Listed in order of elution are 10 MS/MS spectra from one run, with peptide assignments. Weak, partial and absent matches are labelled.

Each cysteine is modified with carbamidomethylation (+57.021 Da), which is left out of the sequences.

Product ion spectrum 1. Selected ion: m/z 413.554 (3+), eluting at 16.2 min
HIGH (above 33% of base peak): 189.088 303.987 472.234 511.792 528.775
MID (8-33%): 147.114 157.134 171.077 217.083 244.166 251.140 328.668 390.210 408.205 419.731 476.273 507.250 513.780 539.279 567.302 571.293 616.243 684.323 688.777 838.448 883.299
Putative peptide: SEAITAHREPK [confident]
Protein: C-Jun-amino-terminal kinase-interacting protein 3 (MAPK8IP3, M5FKI5)
Neutral mass: 1237.640 Da
Order not fixed by the main ion series: S1-E2, T5-E9
Peak annotations: 147.114 (y(1)+); 189.088 (a(2)+); 217.083 (b(2)+); 244.166 (y(2)+); 419.731 (y(7)++); 476.273 (y(8)++); 511.792 (y(9)++); 838.448 (y(7)+)

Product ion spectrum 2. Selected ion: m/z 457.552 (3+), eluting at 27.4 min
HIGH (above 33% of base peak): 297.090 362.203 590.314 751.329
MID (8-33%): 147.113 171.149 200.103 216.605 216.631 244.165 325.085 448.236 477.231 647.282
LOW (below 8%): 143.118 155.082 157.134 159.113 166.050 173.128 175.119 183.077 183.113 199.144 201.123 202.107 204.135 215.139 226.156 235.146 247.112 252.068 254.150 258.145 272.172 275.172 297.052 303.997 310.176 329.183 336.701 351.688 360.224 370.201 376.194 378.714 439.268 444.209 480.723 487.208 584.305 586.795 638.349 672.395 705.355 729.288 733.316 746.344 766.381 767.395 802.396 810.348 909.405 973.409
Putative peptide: AQVVYYSEM(ox)HK [probable]
Protein: Bridging integrator 3 (BIN3, Q08DY1)
Neutral mass: 1369.634 Da
Order not fixed by the main ion series: A1-Q2, S7-H10
Peak annotations: 147.113 (y(1)+); 183.077 (b(2)-NH3+); 200.103 (b(2)+); 487.208 (y(7)++); 647.282 (y(5)+); 746.344 (y(6)-CH4SO+); 810.348 (y(6)+); 909.405 (y(7)-CH4SO+); 973.409 (y(7)+)

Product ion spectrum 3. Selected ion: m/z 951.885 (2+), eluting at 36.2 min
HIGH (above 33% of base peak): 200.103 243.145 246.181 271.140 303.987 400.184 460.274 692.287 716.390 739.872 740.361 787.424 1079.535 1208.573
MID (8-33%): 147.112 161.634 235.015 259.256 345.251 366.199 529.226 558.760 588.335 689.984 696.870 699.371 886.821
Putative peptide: none found
Neutral mass: 1901.755 Da

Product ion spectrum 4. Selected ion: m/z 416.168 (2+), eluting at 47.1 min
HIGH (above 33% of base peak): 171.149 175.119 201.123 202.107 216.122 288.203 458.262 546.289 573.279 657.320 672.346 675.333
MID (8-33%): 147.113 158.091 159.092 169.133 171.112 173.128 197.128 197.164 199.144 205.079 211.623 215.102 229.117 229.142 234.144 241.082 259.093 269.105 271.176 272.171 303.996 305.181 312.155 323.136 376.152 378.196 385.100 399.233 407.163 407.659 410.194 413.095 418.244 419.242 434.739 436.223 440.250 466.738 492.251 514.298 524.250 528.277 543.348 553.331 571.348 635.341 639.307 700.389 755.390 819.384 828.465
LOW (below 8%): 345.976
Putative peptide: no peptide assigned
Neutral mass: 830.321 Da
Some peaks fit a peptide that may have been co-isolated: VVDLM(ox)VHMASK, 3+, precursor 415.88. Ions: 147.113 (y(1)+); 199.144 (b(2)+); 234.144 (y(2)+); 305.181 (y(3)+); 436.223 (y(4)+); 573.279 (y(5)+); 672.346 (y(6)+); 819.384 (y(7)+)

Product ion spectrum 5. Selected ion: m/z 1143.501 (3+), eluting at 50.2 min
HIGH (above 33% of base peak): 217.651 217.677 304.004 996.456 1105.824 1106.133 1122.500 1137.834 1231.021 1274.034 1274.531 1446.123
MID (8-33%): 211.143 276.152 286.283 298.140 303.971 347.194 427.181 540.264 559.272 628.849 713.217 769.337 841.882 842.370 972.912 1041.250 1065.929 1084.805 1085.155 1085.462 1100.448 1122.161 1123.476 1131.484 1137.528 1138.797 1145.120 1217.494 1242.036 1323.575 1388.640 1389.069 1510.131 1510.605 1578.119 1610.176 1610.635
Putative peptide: IPAEENEVSSLEADM(ox)DCQNQRPPENPDAEK [probable]
Protein: Heat shock protein 105 kDa (HSPH1, Q0IIM3)
Neutral mass: 3427.481 Da
Order not fixed by the main ion series: I1-P2, A3-E5, N6-E7, S9-E12, A13-D14, M15-D16, C17-R21, P22-N25, P26-D27, E29-K30
Peak annotations: 211.143 (b(2)+); 276.152 (y(2)+); 298.140 (internal-PAE); 347.194 (y(3)+); 427.181 (internal-PAEE); 540.264 (b(5)+); 559.272 (y(5)+); 841.882 (y(14)++); 972.912 (y(16)++); 996.456 (y(9)+); 1065.929 (y(18)++); 1122.161 (precursor-CH4SO+++); 1122.500 (precursor-CH4SO+++ iso1); 1137.834 (precursor-NH3+++); 1242.036 (y(22)-CH4SO++); 1274.034 (y(22)++); 1274.531 (y(22)++ iso1); 1323.575 (y(23)++)

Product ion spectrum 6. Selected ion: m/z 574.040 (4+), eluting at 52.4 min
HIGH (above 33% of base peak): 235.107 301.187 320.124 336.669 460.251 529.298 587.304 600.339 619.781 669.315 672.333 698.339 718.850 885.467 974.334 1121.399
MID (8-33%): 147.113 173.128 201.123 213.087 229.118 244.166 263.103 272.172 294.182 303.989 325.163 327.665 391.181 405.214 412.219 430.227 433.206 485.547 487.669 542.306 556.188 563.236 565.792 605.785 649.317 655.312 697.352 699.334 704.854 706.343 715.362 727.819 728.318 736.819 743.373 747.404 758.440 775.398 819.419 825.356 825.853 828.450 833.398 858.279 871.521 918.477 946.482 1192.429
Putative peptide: unassigned
Neutral mass: 2292.131 Da

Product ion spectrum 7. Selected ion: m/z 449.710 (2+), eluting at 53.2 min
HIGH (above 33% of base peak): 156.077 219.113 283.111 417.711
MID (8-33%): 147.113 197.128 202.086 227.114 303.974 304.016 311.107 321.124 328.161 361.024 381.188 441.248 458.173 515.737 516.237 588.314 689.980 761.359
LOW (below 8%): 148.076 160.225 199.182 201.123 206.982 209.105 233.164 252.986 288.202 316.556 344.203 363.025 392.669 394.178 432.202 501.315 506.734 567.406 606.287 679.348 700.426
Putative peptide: unidentified
Neutral mass: 897.405 Da

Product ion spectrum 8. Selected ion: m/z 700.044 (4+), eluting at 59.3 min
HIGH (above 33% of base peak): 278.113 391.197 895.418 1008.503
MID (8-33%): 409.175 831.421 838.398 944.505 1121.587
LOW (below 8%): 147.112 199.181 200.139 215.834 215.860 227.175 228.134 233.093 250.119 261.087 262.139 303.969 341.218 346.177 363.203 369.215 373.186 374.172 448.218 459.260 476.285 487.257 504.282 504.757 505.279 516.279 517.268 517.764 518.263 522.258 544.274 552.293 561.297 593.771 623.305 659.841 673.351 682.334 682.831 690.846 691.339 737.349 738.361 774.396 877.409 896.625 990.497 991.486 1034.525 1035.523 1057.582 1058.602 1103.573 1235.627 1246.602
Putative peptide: no reliable match
Neutral mass: 2796.147 Da
Some peaks fit a peptide that may have been co-isolated: YNILGTNTIM(ox)DK, 2+, precursor 699.85. Ions: 147.112 (y(1)+); 262.139 (y(2)+); 278.113 (b(2)+); 391.197 (b(3)+); 409.175 (y(3)+); 504.282 (b(4)+); 522.258 (y(4)+); 623.305 (y(5)+); 737.349 (y(6)+); 838.398 (y(7)+); 895.418 (y(8)+); 1008.503 (y(9)+); 1121.587 (y(10)+); 1235.627 (y(11)+)

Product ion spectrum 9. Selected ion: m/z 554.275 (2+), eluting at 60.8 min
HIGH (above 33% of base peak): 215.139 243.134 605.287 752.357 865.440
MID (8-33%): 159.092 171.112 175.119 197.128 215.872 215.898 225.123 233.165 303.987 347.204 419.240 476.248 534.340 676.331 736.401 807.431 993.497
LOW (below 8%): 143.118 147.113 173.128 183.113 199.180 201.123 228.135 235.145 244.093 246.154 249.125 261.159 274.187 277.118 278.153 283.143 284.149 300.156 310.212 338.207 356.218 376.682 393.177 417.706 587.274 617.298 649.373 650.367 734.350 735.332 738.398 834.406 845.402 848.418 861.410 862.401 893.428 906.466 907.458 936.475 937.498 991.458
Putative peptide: no confident match
Neutral mass: 1106.535 Da
Some peaks fit a peptide that may have been co-isolated: ELIFEETAR, 2+, precursor 554.29. Ions: 175.119 (y(1)+); 243.134 (b(2)+); 246.154 (y(2)+); 347.204 (y(3)+); 356.218 (b(3)+); 476.248 (y(4)+); 605.287 (y(5)+); 752.357 (y(6)+); 865.440 (y(7)+)

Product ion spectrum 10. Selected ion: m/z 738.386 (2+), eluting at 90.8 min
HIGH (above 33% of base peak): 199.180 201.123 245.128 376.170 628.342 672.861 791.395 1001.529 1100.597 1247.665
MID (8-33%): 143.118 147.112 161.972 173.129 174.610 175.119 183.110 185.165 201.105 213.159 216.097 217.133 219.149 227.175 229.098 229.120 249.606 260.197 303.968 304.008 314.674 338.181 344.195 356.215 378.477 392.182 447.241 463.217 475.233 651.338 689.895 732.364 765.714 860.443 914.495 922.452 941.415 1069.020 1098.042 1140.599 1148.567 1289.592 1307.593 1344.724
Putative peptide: MPFVSTNYYILK [confident]
Protein: Aminomethyltransferase, mitochondrial (AMT, P25285)
Neutral mass: 1474.757 Da
Order not fixed by the main ion series: T6-I10
Peak annotations: 147.112 (y(1)+); 201.105 (a(2)+); 229.098 (b(2)+); 260.197 (y(2)+); 344.195 (internal-PFV); 376.170 (b(3)+); 447.241 (a(4)+); 475.233 (b(4)+); 672.861 (y(11)++); 914.495 (y(7)+); 1001.529 (y(8)+); 1100.597 (y(9)+); 1247.665 (y(10)+); 1344.724 (y(11)+)

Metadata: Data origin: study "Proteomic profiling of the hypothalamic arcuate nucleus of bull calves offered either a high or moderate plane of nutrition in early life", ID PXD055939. The sample material stems from Bos taurus. Sample conditions: material: hypothalamic arcuate nucleus. Digestion of the proteins employed trypsin. Measured on Q Exactive HF (HCD).